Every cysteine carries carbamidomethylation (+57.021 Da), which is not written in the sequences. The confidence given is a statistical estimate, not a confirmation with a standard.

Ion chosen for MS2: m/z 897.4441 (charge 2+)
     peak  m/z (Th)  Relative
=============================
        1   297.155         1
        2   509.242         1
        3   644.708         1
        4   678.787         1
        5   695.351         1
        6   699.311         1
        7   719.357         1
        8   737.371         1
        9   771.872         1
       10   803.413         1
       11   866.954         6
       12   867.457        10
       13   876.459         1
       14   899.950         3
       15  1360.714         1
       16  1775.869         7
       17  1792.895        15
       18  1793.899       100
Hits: {"QYNALFHSDTVQSVGK": "weak, 60%"}
Observed mass: 1792.874 Da
Annotated peaks: 737.371: b_6+; 719.357: b_6-H2O+

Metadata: In terms of species, the sample is from Flavobacterium johnsoniae. The digest was prepared with trypsin. The instrument was timsTOF Pro.